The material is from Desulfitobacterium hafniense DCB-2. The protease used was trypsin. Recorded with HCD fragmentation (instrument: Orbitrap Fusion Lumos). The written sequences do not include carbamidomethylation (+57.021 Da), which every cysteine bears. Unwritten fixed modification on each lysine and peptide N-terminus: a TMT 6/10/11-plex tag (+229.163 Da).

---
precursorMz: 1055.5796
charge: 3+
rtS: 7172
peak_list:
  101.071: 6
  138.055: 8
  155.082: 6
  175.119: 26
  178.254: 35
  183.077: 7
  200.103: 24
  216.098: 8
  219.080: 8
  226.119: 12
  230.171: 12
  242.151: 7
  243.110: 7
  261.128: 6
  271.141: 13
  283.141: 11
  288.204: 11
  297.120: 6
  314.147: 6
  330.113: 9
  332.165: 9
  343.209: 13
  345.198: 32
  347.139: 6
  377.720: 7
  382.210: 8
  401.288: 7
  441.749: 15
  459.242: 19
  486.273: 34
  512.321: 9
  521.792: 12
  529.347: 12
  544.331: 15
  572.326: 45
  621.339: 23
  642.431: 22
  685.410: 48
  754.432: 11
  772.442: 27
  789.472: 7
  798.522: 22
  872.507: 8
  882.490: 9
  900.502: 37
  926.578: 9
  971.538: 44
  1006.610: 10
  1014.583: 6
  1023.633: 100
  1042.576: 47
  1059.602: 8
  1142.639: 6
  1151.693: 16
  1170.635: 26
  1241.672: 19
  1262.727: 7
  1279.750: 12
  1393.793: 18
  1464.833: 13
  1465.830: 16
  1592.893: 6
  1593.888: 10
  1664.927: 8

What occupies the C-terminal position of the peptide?
R = arginine.

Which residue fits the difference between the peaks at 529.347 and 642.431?
A gap of 113.084 fits leucine or isoleucine (L/I), residue mass 113.084.

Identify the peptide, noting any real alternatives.
N[Deamidated]NILSQAAQAM[Oxidation]LAQANQQPQGVLQLLR
Certainty: 95%
Other possibilities: n/a

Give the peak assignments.
y9 1023.633, b4 685.410, b8 1042.576, b3 572.326, b7 971.538, b6 900.502, b1 345.198, b5 772.442, y1 175.119, b9 1170.635, QA internal 200.103, y7 798.522, y5 642.431, b10 1241.672, b2 459.242, y12 1393.793, y13 isotope 1465.830, y10 1151.693, a3 544.331, y13 1464.833, QAA internal 271.141, whole tag 230.171, QP internal 226.119, y4 529.347, y11 1279.750, b5-H2O 754.432, y2 288.204, PQG internal 283.141, y9-NH3 1006.610, y14 isotope 1593.888, b6-H2O 882.490, AM[Oxidation]L internal 332.165, y8 926.578, y9²⁺ 512.321, PQGV internal 382.210, a6 872.507, AM[Oxidation] internal 219.080, SQ internal 216.098, LQ internal 242.151, y3 401.288, NQ internal 243.110, y11-NH3 1262.727, QAN internal 314.147, QAM[Oxidation] internal 347.139, imm(Q) 101.071, a8 1014.583, y14 1592.893, a9 1142.639, M[Oxidation]L internal 261.128

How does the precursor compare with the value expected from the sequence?
The m/z calculates to 1055.5731, so the error is +6.2 ppm.